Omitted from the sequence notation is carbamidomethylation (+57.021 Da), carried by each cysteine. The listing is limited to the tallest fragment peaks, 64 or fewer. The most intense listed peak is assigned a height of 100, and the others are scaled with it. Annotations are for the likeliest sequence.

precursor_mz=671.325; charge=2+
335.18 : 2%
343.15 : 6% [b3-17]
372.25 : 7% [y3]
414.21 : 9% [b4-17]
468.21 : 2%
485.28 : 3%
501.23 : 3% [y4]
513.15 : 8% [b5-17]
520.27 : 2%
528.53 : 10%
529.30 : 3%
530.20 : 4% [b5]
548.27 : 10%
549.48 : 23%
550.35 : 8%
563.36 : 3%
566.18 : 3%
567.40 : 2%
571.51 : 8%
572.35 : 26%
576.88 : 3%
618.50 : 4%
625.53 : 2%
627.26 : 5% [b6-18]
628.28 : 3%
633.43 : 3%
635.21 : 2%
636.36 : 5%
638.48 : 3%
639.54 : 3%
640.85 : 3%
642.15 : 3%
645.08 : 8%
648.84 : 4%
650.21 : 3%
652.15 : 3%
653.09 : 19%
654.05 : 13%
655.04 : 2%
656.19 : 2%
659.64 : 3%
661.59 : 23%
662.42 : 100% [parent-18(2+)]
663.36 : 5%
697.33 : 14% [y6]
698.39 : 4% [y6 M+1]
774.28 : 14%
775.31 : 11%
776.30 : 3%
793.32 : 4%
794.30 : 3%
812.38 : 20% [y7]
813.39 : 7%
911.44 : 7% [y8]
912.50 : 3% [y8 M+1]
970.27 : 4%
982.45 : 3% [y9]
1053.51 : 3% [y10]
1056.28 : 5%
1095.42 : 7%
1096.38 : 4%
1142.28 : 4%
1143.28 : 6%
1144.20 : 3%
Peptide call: QCAAVDPVEPQK
Probability: 99%
Modified residues: only the fixed ones | Cleavages seen: 7 of 11 | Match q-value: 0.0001

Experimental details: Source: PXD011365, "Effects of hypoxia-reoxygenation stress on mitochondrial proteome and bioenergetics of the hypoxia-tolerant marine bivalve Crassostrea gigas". The sample under study is from Magallana gigas. Protein digestion was performed with trypsin. Fragment masses are of low resolution, good to about 0.5 m/z.